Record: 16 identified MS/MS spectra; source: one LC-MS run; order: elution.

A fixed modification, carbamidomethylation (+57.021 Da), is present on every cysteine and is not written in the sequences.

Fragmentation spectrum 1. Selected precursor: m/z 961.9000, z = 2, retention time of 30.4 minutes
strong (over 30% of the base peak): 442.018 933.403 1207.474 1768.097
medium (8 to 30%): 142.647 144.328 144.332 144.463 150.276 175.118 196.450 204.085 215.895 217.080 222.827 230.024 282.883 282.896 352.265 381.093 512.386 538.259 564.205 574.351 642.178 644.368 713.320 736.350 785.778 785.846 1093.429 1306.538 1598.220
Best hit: ATSENNVNCGYSNYSSR 90%
Precursor error: -0.3 ppm | Bonds covered: 6 of 16 | Protein: Tripartite motif-containing protein 16-like (LOC115589545, A0A671UQ04) | Residues the ladder does not order: A1-N6, G10-Y11, S12-S16
Ions assigned: [(175.12, "y1"), (713.32, "y6"), (933.40, "y8"), (1093.43, "y9"), (1207.47, "y10"), (1306.54, "y11")]

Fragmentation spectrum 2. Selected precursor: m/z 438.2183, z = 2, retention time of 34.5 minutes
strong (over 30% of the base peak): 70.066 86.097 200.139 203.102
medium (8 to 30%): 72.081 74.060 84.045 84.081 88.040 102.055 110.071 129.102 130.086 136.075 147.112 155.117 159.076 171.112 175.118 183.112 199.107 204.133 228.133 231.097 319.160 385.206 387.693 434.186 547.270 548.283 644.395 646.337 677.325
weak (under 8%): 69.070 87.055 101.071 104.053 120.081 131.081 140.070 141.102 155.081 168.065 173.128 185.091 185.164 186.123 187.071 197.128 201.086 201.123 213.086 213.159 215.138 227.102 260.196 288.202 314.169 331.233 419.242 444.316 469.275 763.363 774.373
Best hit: TPEEMLR 99%
Precursor error: +0.2 ppm | Bonds covered: 6 of 6 | Protein: Charged multivesicular body protein 2A (CHMP2A, A0A671WM56) | Residues the ladder does not order: none
Ions assigned: [(70.07, "Imm-P"), (74.06, "a1"), (84.05, "Imm-E-H2O"), (86.10, "Imm-L/I"), (102.06, "Imm-E"), (104.05, "Imm-M"), (171.11, "a2"), (175.12, "y1"), (199.11, "b2"), (288.20, "y2"), (387.69, "y6^2"), (419.24, "y3"), (548.28, "y4"), (677.33, "y5"), (774.37, "y6")]

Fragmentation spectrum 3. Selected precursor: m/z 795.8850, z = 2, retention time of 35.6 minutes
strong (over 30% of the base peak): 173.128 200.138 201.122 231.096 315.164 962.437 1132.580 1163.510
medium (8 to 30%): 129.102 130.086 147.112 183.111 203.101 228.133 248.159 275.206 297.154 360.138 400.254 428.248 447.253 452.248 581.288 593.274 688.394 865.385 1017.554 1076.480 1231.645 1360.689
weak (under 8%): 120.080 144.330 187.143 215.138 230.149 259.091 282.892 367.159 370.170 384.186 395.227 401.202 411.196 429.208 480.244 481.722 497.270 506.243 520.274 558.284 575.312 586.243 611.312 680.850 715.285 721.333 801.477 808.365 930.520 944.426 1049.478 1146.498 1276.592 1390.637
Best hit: SINISNPGSQSEETK 99%
Precursor error: +1.4 ppm | Bonds covered: 12 of 14 | Protein: SCY1 like pseudokinase 2 (SCYL2, A0A671VR99) | Residues the ladder does not order: S1-I2
Ions assigned: [(129.10, "y1-H2O"), (130.09, "y1-NH3"), (147.11, "y1"), (173.13, "a2"), (183.11, "b2-H2O"), (200.14, "internal-IN-CO"), (201.12, "b2"), (203.10, "internal-ET-CO"), (228.13, "internal-IN"), (230.15, "y2-H2O"), (231.10, "internal-ET"), (248.16, "y2"), (259.09, "internal-EE"), (297.15, "b3-H2O"), (315.16, "b3"), (360.14, "internal-EET"), (370.17, "internal-PGSQ"), (400.25, "a4"), (428.25, "b4"), (429.21, "internal-NISN"), (481.72, "y9^2"), (497.27, "b5-H2O"), (506.24, "y4"), (586.24, "internal-PGSQSE"), (593.27, "y5"), (611.31, "b6-H2O"), (721.33, "y6"), (808.37, "y7"), (865.39, "y8"), (944.43, "y9-H2O"), (962.44, "y9"), (1076.48, "y10"), (1163.51, "y11"), (1276.59, "y12"), (1390.64, "y13")]

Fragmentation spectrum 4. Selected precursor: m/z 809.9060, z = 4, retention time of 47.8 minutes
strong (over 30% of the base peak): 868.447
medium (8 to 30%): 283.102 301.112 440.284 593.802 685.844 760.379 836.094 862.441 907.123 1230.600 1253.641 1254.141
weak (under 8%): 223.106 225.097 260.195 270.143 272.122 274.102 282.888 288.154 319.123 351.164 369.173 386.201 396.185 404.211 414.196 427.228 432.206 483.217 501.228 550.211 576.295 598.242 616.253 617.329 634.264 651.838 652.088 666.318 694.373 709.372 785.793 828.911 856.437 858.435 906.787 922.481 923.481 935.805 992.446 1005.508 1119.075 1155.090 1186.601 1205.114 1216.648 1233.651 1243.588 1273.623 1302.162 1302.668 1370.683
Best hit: GSSSLSDPPTANIRPTPSTPSPSNKPSPSTGSK 90%
Precursor error: -0.2 ppm | Bonds covered: 13 of 32 | Protein: Translocated promoter region, nuclear basket protein (TPR, A0A671VJL2) | Residues the ladder does not order: G1-S4, T10-A11, N12-I13, R14-T19, P22-K25, P26-S27, P28-K33
Ions assigned: [(270.14, "internal-PTA"), (272.12, "internal-SPS"), (288.15, "internal-SSL"), (301.11, "b4-H2O"), (319.12, "b4"), (369.17, "internal-PSPS"), (404.21, "a5"), (414.20, "b5-H2O"), (427.23, "internal-PSNK"), (432.21, "b5"), (483.22, "internal-PSPSN"), (501.23, "b6-H2O"), (576.30, "y6"), (593.80, "y12^2"), (616.25, "b7-H2O"), (634.26, "b7"), (685.84, "y14^2"), (760.38, "y8"), (836.09, "y25^3"), (868.45, "y26^3"), (906.79, "y27^3"), (907.12, "y27^3 M+1"), (935.81, "y28^3"), (1005.51, "y20^2"), (1119.08, "y22^2"), (1186.60, "y12"), (1205.11, "y24^2"), (1230.60, "b25-NH3^2"), (1253.64, "y25^2"), (1254.14, "y25^2 M+1"), (1273.62, "y13"), (1302.16, "y26^2"), (1302.67, "y26^2 M+1"), (1370.68, "y14")]

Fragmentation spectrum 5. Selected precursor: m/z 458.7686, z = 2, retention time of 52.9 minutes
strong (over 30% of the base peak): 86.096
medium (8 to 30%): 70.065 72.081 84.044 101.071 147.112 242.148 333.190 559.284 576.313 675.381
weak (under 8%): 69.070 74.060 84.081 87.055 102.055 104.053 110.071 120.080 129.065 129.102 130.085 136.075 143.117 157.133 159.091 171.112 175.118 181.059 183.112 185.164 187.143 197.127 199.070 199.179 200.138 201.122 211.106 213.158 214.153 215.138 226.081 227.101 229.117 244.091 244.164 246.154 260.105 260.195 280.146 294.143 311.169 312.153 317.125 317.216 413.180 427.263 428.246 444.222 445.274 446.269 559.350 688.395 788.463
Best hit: GAIVMQGLK 99%
Precursor error: +1.6 ppm | Bonds covered: 7 of 8 | Residues the ladder does not order: G1-A2
Ions assigned: [(72.08, "Imm-V"), (84.04, "Imm-Q-NH3"), (84.08, "Imm-K-NH3"), (86.10, "Imm-L/I"), (101.07, "a2"), (104.05, "Imm-M"), (129.07, "b2"), (129.10, "y1-H2O"), (130.09, "y1-NH3"), (143.12, "internal-GL-CO"), (147.11, "y1"), (171.11, "internal-GL"), (185.16, "internal-IV-CO"), (213.16, "internal-IV"), (214.15, "a3"), (242.15, "b3"), (260.11, "internal-MQ"), (260.20, "y2"), (280.15, "y5-NH3^2"), (317.13, "internal-MQG"), (317.22, "y3"), (427.26, "y4-H2O"), (428.25, "y4-NH3"), (445.27, "y4"), (559.28, "y5-NH3"), (576.31, "y5"), (675.38, "y6"), (788.46, "y7")]

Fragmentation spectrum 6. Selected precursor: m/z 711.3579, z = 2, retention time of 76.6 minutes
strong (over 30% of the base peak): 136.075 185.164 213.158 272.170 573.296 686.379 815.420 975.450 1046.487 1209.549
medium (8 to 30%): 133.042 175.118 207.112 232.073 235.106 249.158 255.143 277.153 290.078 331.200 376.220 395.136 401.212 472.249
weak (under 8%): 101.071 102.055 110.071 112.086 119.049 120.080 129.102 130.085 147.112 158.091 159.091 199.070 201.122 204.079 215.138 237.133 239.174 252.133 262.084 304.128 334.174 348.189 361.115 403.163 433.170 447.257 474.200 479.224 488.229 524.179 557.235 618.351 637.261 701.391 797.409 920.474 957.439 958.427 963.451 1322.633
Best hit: VLYACELTAEPR 99%
Precursor error: -0.6 ppm | Bonds covered: 11 of 11 | Residues the ladder does not order: none
Ions assigned: [(102.06, "Imm-E"), (112.09, "Imm-R-NH3"), (133.04, "Imm-C(cam)"), (136.08, "Imm-Y"), (158.09, "y1-NH3"), (175.12, "y1"), (185.16, "a2"), (204.08, "internal-AC-CO"), (207.11, "internal-YA-CO"), (213.16, "b2"), (215.14, "internal-LT"), (232.07, "internal-AC"), (235.11, "internal-YA"), (249.16, "internal-LY-CO"), (255.14, "y2-NH3"), (262.08, "internal-CE-CO"), (272.17, "y2"), (277.15, "internal-LY"), (290.08, "internal-CE"), (348.19, "internal-LYA"), (361.12, "internal-ACE"), (376.22, "b3"), (395.14, "internal-YAC"), (401.21, "y3"), (403.16, "internal-CEL"), (447.26, "b4"), (472.25, "y4"), (474.20, "internal-ACEL"), (479.22, "y8-H2O^2"), (488.23, "y8^2"), (524.18, "internal-YACE"), (573.30, "y5"), (686.38, "y6"), (797.41, "y7-H2O"), (815.42, "y7"), (957.44, "y8-H2O"), (958.43, "y8-NH3"), (975.45, "y8"), (1046.49, "y9"), (1209.55, "y10"), (1322.63, "y11")]

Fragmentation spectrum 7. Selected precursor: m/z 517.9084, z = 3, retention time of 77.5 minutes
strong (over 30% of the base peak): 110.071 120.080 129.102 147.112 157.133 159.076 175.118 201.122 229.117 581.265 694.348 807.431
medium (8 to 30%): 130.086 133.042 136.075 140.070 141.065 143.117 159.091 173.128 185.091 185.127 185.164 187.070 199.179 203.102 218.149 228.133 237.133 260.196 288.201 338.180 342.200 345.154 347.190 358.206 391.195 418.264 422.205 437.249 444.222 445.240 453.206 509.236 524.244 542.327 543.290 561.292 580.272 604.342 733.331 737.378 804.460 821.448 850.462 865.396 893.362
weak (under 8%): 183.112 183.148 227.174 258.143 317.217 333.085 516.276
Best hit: DASLHVFSDASGAM(ox)K 90%
Precursor error: -0.1 ppm | Bonds covered: 6 of 14 | Protein: Scinderin like a (scinla, A0A671V110) | Residues the ladder does not order: D1-A2, S3-H5, V6-D9, G12-M14
Ions assigned: [(110.07, "Imm-H"), (120.08, "Imm-F"), (129.10, "y1-H2O"), (130.09, "y1-NH3"), (147.11, "y1"), (159.08, "a2"), (187.07, "b2"), (338.18, "internal-SLH"), (358.21, "y4-CH4SO"), (422.21, "y4"), (437.25, "internal-SLHV"), (445.24, "y5-CH4SO"), (509.24, "y5"), (516.28, "y6-CH4SO"), (524.24, "b5"), (580.27, "y6"), (865.40, "y9-CH4SO")]

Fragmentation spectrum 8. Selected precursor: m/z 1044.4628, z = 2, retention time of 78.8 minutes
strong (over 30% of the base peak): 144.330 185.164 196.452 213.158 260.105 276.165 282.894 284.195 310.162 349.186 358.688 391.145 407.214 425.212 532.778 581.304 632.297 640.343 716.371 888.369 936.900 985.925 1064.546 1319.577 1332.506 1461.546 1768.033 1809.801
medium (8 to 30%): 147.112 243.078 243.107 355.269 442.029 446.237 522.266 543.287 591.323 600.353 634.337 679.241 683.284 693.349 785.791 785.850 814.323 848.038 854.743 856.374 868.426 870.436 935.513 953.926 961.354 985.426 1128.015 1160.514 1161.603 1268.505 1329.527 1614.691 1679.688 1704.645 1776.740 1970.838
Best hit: MQMLEDEDDLAYETEKK 90%
Precursor error: +1.7 ppm | Bonds covered: 4 of 16 | Protein: Cytoplasmic dynein 1 heavy chain 1 (DYNC1H1, A0A671V6I0) | Residues the ladder does not order: M1-Q2, L4-Y12, E13-K16
Ions assigned: [(147.11, "y1"), (243.08, "b2-NH3"), (260.11, "b2"), (391.15, "b3"), (634.34, "y5")]

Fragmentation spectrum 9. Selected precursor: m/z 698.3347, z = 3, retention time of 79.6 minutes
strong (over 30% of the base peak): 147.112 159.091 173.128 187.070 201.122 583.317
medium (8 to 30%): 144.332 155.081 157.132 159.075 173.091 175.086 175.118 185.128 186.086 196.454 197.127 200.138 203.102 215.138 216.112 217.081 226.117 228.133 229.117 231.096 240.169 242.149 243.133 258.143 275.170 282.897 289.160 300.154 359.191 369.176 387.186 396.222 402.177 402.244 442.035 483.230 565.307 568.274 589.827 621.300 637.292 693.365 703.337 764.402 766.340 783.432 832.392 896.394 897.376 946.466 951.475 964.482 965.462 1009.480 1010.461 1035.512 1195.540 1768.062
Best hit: TELEAGQGSNAAEAAQYLNR 90%
Precursor error: +0.1 ppm | Bonds covered: 9 of 19 | Protein: Castor zinc finger 1 (CASZ1, A0A671V1V6) | Residues the ladder does not order: T1-E2, L3-A11, E13-A14
Ions assigned: [(175.12, "y1"), (203.10, "a2"), (231.10, "b2"), (289.16, "y2"), (402.24, "y3"), (565.31, "y4"), (693.37, "y5"), (764.40, "y6"), (946.47, "y8-H2O"), (964.48, "y8"), (1035.51, "y9")]

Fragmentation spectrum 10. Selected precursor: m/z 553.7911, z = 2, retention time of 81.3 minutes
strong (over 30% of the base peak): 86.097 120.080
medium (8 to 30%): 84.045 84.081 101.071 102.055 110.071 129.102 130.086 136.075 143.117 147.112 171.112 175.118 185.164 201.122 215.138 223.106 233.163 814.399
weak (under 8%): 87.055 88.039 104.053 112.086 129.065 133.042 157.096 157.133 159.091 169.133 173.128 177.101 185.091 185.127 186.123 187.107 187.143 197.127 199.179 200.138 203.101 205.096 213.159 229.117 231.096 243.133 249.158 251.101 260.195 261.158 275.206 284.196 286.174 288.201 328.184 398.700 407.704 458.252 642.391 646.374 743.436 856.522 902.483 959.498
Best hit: FGDDAVEIIK 90%
Precursor error: +1.9 ppm | Bonds covered: 4 of 9 | Protein: Dedicator of cytokinesis 6 (DOCK6, A0A671V0T5) | Residues the ladder does not order: D3-I8
Ions assigned: [(84.05, "Imm-E-H2O"), (84.08, "Imm-K-NH3"), (86.10, "Imm-L/I"), (88.04, "Imm-D"), (102.06, "Imm-E"), (120.08, "Imm-F"), (129.10, "y1-H2O"), (130.09, "y1-NH3"), (143.12, "internal-AV-CO"), (147.11, "y1"), (171.11, "internal-AV"), (177.10, "a2"), (201.12, "internal-VE-CO"), (205.10, "b2"), (215.14, "internal-EI-CO"), (229.12, "internal-VE"), (243.13, "internal-EI"), (260.20, "y2"), (902.48, "y8"), (959.50, "y9")]

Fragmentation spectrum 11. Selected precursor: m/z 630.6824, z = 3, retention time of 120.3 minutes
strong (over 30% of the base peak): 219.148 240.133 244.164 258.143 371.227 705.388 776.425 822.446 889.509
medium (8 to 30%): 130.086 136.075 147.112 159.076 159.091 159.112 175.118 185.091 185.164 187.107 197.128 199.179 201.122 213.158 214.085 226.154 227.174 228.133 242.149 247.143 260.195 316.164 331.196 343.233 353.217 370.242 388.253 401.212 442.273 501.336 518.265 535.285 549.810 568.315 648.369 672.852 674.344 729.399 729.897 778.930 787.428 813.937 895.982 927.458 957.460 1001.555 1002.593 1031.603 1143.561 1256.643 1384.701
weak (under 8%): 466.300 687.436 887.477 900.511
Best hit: VFSVLREENESVLQLK 99%
Precursor error: -0.2 ppm | Bonds covered: 10 of 15 | Residues the ladder does not order: R6-E10, S11-V12
Ions assigned: [(130.09, "y1-NH3"), (147.11, "y1"), (219.15, "a2"), (247.14, "b2"), (260.20, "y2"), (316.16, "b3-H2O"), (370.24, "y3-H2O"), (371.23, "y3-NH3"), (388.25, "y3"), (501.34, "y4"), (672.85, "y11^2"), (687.44, "y6"), (729.40, "y12^2"), (729.90, "y12^2 M+1"), (778.93, "y13^2"), (813.94, "y14-NH3^2"), (822.45, "y14^2"), (895.98, "y15^2")]

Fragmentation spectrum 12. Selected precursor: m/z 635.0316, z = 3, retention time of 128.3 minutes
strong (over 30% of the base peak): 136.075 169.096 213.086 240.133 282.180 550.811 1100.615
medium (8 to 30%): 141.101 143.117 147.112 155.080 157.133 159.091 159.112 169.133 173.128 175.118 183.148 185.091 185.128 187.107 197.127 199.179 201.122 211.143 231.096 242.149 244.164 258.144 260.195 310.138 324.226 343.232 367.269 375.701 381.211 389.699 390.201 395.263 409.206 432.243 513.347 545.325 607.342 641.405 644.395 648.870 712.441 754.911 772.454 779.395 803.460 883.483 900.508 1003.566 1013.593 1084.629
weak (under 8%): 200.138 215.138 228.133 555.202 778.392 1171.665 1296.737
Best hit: APLLPDPVPGSFAQIRPK 99%
Precursor error: +0.1 ppm | Bonds covered: 11 of 17 | Protein: RNA-binding protein 14 (LOC115594122, A0A671VI61) | Residues the ladder does not order: A1-P2, P5-D6, P7-V8, G10-F12, I15-R16
Ions assigned: [(141.10, "a2"), (147.11, "y1"), (155.08, "internal-PG"), (169.10, "b2"), (169.13, "internal-PV-CO"), (183.15, "internal-PL-CO"), (185.09, "internal-PD-CO"), (197.13, "internal-PV"), (211.14, "internal-PL"), (213.09, "internal-PD"), (242.15, "internal-QI"), (244.16, "y2"), (282.18, "b3"), (310.14, "internal-PDP"), (324.23, "internal-PLL"), (367.27, "a4"), (395.26, "b4"), (409.21, "internal-PDPV"), (513.35, "y4"), (550.81, "y10^2"), (607.34, "b6"), (641.41, "y5"), (648.87, "y12^2"), (712.44, "y6"), (754.91, "y14^2"), (803.46, "b8"), (900.51, "b9"), (1003.57, "y9"), (1100.62, "y10"), (1296.74, "y12")]
Looks chimeric with: VSAIQQVLGDLK/2 at m/z 635.87, with b2 187.11, b3 258.14, y2 260.20, y4 432.24, y5 545.33, y6 644.40, y7 772.45, y9 1013.59, y10 1084.63, y11 1171.67

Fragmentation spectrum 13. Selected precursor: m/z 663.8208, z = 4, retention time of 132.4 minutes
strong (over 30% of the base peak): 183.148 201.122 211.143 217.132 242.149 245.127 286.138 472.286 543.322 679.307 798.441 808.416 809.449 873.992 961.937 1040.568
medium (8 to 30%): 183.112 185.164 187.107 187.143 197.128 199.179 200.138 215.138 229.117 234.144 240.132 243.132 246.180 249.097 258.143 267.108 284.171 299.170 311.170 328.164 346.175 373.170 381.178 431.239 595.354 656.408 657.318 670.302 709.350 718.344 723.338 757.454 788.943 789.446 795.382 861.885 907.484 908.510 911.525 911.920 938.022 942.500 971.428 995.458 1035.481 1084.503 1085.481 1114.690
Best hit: SLDGIPFTVDASNHIHCIEDFHK 90%
Precursor error: +3.9 ppm | Bonds covered: 8 of 22 | Protein: LIM domain containing preferred translocation partner in lipoma (LPP, A0A671UR65) | Residues the ladder does not order: S1-L2, D3-G4, I5-P6, T8-V9, D10-I15, H16-D20, H22-K23
Ions assigned: [(183.11, "b2-H2O"), (201.12, "b2"), (284.17, "y2"), (373.17, "b4"), (431.24, "y3"), (861.89, "y14^2"), (961.94, "y16^2"), (1035.48, "y17^2"), (1085.48, "y8")]

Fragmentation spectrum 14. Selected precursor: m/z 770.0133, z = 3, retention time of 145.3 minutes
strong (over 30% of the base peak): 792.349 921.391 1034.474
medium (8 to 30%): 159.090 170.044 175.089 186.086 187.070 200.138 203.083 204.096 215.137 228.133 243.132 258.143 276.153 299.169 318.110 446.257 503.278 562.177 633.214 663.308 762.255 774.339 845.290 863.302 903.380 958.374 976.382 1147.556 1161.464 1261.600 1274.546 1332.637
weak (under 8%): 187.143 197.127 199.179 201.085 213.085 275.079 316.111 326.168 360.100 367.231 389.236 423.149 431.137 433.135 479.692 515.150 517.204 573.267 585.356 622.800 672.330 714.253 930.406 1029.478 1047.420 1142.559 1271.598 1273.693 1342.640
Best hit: MADDEAETIANLIEECGGLEK 99%
Precursor error: -2.8 ppm | Bonds covered: 18 of 20 | Protein: Importin subunit alpha (KPNA4, A0A671V1C9) | Residues the ladder does not order: M1-A2, E20-K21
Ions assigned: [(175.09, "a2"), (186.09, "internal-AN"), (187.07, "internal-AD"), (187.14, "internal-TI-CO"), (197.13, "internal-TI-H2O"), (200.14, "internal-NL-CO"), (201.09, "internal-EA"), (203.08, "b2"), (215.14, "internal-TI"), (228.13, "internal-NL"), (243.13, "internal-IE"), (258.14, "y2-H2O"), (275.08, "internal-CGG"), (276.15, "y2"), (299.17, "internal-IAN"), (316.11, "internal-DEA"), (318.11, "b3"), (360.10, "internal-DDE"), (389.24, "y3"), (431.14, "internal-ADDE"), (433.14, "b4"), (446.26, "y4"), (503.28, "y5"), (562.18, "b5"), (633.21, "b6"), (663.31, "y6"), (762.26, "b7"), (774.34, "y7-H2O"), (792.35, "y7"), (845.29, "b8-H2O"), (863.30, "b8"), (903.38, "y8-H2O"), (921.39, "y8"), (958.37, "b9-H2O"), (976.38, "b9"), (1034.47, "y9"), (1047.42, "b10"), (1147.56, "y10"), (1161.46, "b11"), (1261.60, "y11"), (1274.55, "b12"), (1332.64, "y12")]

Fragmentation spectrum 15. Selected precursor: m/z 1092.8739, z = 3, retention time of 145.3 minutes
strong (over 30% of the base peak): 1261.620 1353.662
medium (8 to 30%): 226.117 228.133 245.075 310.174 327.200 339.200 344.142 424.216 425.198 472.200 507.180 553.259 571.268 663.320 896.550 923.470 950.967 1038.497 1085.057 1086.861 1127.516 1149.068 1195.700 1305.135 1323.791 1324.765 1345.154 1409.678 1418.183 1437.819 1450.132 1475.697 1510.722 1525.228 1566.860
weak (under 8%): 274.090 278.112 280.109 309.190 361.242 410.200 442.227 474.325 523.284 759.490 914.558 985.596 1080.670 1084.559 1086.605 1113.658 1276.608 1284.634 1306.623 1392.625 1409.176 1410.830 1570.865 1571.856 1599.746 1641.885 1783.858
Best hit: QVVDEPSPQLPADRFSPEFVDFISQCLR 90%
Precursor error: +2.4 ppm | Bonds covered: 12 of 27 | Protein: mitogen-activated protein kinase kinase (MAP2K6, A0A671YP87) | Residues the ladder does not order: Q1-V2, S7-Q9, L10-D13, R14-S16, P17-E18, F19-V20, F22-I23, S24-R28
Ions assigned: [(226.12, "internal-PQ"), (228.13, "b2"), (245.08, "internal-DE"), (309.19, "b3-H2O"), (310.17, "b3-NH3"), (327.20, "b3"), (339.20, "internal-PQL"), (344.14, "internal-VDE"), (410.20, "internal-PSPQ"), (424.22, "b4-H2O"), (425.20, "b4-NH3"), (442.23, "b4"), (523.28, "internal-PSPQL"), (553.26, "b5-H2O"), (571.27, "b5"), (663.32, "y5"), (923.47, "y7"), (950.97, "y15^2"), (1038.50, "y8"), (1086.86, "prec-H2O^3"), (1149.07, "y19^2"), (1284.63, "y10"), (1305.14, "y22^2"), (1345.15, "y23-NH3^2"), (1353.66, "y23^2"), (1409.18, "y24-H2O^2"), (1409.68, "y24-NH3^2"), (1418.18, "y24^2"), (1475.70, "y25^2"), (1510.72, "y12"), (1525.23, "y26^2")]
Looks chimeric with: LLEDDPHSALNAGQTAACSPIQAAELSLLLR/3 at m/z 1092.23, with y8 914.56, y9 985.60, y10 1113.66, b12 1276.61, y12 1323.79, y13 1410.83, y15 1641.89

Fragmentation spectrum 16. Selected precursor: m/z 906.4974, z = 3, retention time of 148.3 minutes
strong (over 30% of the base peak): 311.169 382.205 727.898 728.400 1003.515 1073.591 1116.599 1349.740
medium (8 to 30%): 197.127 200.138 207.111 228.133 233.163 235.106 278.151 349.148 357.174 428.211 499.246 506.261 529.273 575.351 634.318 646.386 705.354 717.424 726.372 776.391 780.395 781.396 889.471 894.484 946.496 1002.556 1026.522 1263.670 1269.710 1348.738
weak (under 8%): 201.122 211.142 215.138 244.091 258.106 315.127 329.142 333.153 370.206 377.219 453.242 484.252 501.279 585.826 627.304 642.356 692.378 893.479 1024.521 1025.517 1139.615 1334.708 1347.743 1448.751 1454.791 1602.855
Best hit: KLSFVAAGDLAPVNAFIGGLAAQEVMK 99%
Precursor error: +3.0 ppm | Bonds covered: 19 of 26 | Protein: E1 ubiquitin-activating enzyme (uba1, A0A671UQN0) | Residues the ladder does not order: K1-V5, G8-D9, G19-L20, M26-K27
Ions assigned: [(197.13, "internal-PV"), (201.12, "internal-LS"), (207.11, "internal-SF-CO"), (228.13, "internal-IGG"), (235.11, "internal-SF"), (244.09, "internal-AGD"), (258.11, "internal-QE"), (278.15, "y2"), (311.17, "internal-PVN"), (315.13, "internal-AAGD"), (329.14, "internal-AQE"), (333.15, "internal-NAF"), (357.17, "internal-QEV"), (377.22, "y3"), (382.21, "internal-APVN"), (428.21, "internal-AQEV"), (506.26, "y4"), (529.27, "internal-PVNAF"), (575.35, "b5"), (585.83, "b12^2"), (634.32, "y5"), (642.36, "internal-PVNAFI"), (646.39, "b6"), (692.38, "b14^2"), (705.35, "y6"), (717.42, "b7"), (727.90, "b15^2"), (728.40, "b15^2 M+1"), (776.39, "y7"), (889.47, "b9"), (946.50, "y9"), (1002.56, "b10"), (1003.52, "y10"), (1073.59, "b11"), (1116.60, "y11"), (1263.67, "y12"), (1269.71, "b13"), (1334.71, "y13"), (1448.75, "y14"), (1454.79, "b15")]

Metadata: Taxonomy: Sparus aurata. Sample details: material: skin mucus; treatment: hypoxia. Protease: trypsin. Instrument | Q Exactive.